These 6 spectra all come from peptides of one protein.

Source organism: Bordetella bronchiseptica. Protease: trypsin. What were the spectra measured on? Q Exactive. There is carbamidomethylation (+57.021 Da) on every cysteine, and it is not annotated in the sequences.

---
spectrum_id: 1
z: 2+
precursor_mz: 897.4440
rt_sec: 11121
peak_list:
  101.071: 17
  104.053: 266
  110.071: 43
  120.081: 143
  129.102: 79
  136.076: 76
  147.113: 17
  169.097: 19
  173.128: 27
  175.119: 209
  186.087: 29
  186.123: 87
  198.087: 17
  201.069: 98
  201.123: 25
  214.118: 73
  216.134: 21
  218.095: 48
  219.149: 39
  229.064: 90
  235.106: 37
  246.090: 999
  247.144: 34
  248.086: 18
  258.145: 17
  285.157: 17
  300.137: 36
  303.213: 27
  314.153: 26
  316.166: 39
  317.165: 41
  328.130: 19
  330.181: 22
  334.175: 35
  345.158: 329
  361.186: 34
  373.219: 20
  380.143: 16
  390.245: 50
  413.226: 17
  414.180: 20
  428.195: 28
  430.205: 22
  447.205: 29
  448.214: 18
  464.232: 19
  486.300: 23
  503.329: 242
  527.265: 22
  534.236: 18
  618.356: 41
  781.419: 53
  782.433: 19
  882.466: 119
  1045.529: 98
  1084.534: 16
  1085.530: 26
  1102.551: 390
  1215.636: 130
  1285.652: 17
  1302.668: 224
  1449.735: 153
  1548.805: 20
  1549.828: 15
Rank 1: MNVFSLGYTYDLSKR
Chance of being right: 0.99
Interpreted peaks:
b2: 246.090
y9: 1102.551
b3: 345.158
M immonium: 104.053
y4: 503.329
y11: 1302.668
y1: 175.119
y12: 1449.735
F immonium: 120.081
y10: 1215.636
y7: 882.466
y8: 1045.529
b2-NH3: 229.064
internal-NV-CO: 186.123
Y immonium: 136.076
internal-NV: 214.118
y6: 781.419
y3: 390.245
a2: 218.095
y5: 618.356
a3: 317.165
internal-VF-CO: 219.149
internal-VFS-H2O: 316.166
internal-FS: 235.106
internal-VFS: 334.175
internal-VF: 247.144
internal-NVF: 361.186
y2: 303.213
internal-SL-CO: 173.128
y9-NH3: 1085.530
internal-SL: 201.123
y4-NH3: 486.300
internal-SK: 216.134
y3-NH3: 373.219
y13: 1548.805
b3-NH3: 328.130
internal-SLG: 258.145
y9-H2O: 1084.534
internal-TYD: 380.143

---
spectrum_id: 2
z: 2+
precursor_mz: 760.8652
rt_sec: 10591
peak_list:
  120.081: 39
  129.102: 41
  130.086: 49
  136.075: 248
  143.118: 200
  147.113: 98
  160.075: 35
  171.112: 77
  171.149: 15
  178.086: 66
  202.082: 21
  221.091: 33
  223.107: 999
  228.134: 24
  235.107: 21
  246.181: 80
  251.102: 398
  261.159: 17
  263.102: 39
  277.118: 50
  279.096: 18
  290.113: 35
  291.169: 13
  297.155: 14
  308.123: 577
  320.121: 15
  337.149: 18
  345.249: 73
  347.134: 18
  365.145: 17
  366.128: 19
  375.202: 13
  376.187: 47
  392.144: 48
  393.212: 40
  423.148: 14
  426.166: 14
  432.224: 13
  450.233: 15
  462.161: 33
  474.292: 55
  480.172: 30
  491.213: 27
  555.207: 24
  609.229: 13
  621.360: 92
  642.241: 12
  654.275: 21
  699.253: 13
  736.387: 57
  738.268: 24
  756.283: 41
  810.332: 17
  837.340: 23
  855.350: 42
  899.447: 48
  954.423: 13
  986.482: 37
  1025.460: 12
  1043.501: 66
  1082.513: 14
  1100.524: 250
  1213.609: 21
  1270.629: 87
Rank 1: SYGLGGSYDFEVVK
Chance of being right: 0.99
Interpreted peaks:
a2: 223.107
b3: 308.123
b2: 251.102
y10: 1100.524
Y immonium: 136.075
internal-GL-CO: 143.118
y1: 147.113
y5: 621.360
y12: 1270.629
y2: 246.181
internal-GL: 171.112
y3: 345.249
y9: 1043.501
y6: 736.387
y4: 474.292
internal-FE: 277.118
y1-NH3: 130.086
y7: 899.447
internal-DFE: 392.144
internal-FEV: 376.187
y1-H2O: 129.102
internal-DF: 263.102
F immonium: 120.081
y8: 986.482
b3-H2O: 290.113
internal-YG: 221.091
internal-DFEV: 491.213
internal-GLG: 228.134
internal-YDFE: 555.207
internal-GGS: 202.082
y11: 1213.609
internal-DF-CO: 235.107
internal-SYD: 366.128
internal-YD: 279.096
internal-GGSY: 365.145
y7++: 450.233
y10-H2O: 1082.513
internal-YDF: 426.166
internal-GSYD: 423.148

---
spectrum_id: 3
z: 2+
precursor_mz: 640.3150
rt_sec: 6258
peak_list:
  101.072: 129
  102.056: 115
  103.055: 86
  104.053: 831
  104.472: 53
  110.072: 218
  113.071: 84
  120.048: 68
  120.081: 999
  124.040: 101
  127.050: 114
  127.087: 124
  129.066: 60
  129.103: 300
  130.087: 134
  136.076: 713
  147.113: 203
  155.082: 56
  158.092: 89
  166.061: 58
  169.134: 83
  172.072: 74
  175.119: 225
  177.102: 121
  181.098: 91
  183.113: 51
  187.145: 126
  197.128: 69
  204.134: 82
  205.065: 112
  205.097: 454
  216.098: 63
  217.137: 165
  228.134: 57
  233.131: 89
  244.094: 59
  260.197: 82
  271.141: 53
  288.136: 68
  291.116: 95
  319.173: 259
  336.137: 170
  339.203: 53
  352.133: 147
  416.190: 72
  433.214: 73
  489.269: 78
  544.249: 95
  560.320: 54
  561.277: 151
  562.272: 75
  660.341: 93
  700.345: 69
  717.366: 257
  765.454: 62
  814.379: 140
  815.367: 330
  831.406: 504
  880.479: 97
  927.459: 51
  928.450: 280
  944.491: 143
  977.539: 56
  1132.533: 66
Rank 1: FGMINGVQNGSR
Chance of being right: 0.99
Interpreted peaks:
F immonium: 120.081
M immonium: 104.053
y8: 831.406
b2: 205.097
y3: 319.173
y7: 717.366
y1: 175.119
b3: 336.137
y5: 561.277
y9: 944.491
y8-NH3: 814.379
Q immonium: 101.072
a2: 177.102
y5-NH3: 544.249
y6: 660.341
y1-NH3: 158.092
internal-NG: 172.072
y4: 433.214
y4-NH3: 416.190
y7-NH3: 700.345
internal-IN: 228.134
internal-NGV: 271.141
y9-NH3: 927.459

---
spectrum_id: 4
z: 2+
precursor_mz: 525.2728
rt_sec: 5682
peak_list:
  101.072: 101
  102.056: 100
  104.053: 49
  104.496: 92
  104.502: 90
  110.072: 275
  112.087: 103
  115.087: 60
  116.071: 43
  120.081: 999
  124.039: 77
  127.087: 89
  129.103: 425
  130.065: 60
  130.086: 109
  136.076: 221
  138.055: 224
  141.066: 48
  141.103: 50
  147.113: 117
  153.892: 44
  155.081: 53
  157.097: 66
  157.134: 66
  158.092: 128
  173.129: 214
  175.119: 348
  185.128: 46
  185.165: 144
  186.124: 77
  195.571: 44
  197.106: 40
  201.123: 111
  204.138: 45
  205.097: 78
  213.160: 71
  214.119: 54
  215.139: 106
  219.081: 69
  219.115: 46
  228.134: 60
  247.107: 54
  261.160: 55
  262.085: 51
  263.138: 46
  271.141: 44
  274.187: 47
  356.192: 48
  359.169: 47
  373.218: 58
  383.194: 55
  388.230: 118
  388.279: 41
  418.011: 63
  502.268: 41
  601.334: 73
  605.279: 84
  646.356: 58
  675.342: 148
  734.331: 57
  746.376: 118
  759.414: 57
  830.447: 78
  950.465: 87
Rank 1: VGFATADNVR
Chance of being right: 0.99
Interpreted peaks:
F immonium: 120.081
a2: 129.103
y1: 175.119
y6: 675.342
y1-NH3: 158.092
y3: 388.230
y7: 746.376
R-NH3 immonium: 112.087
y9: 950.465
b2: 157.097
y2: 274.187

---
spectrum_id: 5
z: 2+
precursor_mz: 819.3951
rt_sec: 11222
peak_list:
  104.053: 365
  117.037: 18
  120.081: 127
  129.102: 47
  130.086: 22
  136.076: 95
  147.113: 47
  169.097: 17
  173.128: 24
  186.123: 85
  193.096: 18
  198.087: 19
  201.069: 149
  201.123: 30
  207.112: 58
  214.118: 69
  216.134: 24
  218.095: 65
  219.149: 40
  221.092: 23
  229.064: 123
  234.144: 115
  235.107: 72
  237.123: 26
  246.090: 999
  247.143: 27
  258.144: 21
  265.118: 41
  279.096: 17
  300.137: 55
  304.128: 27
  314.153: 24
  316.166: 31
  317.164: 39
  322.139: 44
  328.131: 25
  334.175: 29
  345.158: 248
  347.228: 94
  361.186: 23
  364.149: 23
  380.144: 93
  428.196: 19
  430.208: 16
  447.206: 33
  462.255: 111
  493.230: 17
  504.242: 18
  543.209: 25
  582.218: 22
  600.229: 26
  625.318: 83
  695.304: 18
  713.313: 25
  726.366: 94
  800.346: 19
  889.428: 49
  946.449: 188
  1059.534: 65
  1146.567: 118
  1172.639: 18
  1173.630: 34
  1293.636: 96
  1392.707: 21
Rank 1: MNVFSLGYTYDLSK
Chance of being right: 0.99
Interpreted peaks:
b2: 246.090
M immonium: 104.053
b3: 345.158
y8: 946.449
F immonium: 120.081
b2-NH3: 229.064
y10: 1146.567
y2: 234.144
y4: 462.255
y11: 1293.636
Y immonium: 136.076
y3: 347.228
y6: 726.366
internal-TYD: 380.144
internal-NV-CO: 186.123
y5: 625.318
internal-FS: 235.107
internal-NV: 214.118
a2: 218.095
y9: 1059.534
internal-FS-CO: 207.112
y7: 889.428
y1: 147.113
y1-H2O: 129.102
internal-GYT: 322.139
internal-YT: 265.118
internal-VF-CO: 219.149
a3: 317.164
internal-VFS-H2O: 316.166
internal-SL: 201.123
internal-VFS: 334.175
internal-GYT-H2O: 304.128
internal-VF: 247.143
internal-YT-CO: 237.123
internal-YTYD: 543.209
b3-NH3: 328.131
y2-H2O: 216.134
internal-SL-CO: 173.128
internal-GY: 221.092
internal-NVF: 361.186
y1-NH3: 130.086
y12: 1392.707
internal-SLG: 258.144
internal-GY-CO: 193.096
internal-YD: 279.096
internal-TYDL: 493.230

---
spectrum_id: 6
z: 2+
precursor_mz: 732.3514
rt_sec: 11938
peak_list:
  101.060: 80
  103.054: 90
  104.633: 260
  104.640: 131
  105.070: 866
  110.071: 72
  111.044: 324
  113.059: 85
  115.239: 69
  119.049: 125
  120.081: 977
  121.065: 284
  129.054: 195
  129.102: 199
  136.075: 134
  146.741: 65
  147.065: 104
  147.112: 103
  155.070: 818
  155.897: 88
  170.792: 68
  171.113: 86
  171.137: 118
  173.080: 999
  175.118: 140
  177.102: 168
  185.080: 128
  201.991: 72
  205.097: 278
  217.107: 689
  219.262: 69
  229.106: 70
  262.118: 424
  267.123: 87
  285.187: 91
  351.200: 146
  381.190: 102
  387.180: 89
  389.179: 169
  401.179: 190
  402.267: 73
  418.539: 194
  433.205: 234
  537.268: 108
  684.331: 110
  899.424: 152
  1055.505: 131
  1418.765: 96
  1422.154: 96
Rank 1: FGGFGVNTFADGFK
Chance of being right: 0.99
Interpreted peaks:
F immonium: 120.081
b3: 262.118
b2: 205.097
y1-H2O: 129.102
a2: 177.102
y8: 899.424
y3: 351.200
y10: 1055.505
y6: 684.331
y5: 537.268
y1: 147.112

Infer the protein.
N-acetyltransferase YedL (L490_3623, A0ABR4RMM7).

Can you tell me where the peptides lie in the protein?
FGMINGVQNGSR (59-70), VGFATADNVR (198-207), SYGLGGSYDFEVVK (246-259), FGGFGVNTFADGFK (289-302), MNVFSLGYTYDLSK (341-354), MNVFSLGYTYDLSKR (341-355).

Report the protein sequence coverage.
17% (65 of 387 residues).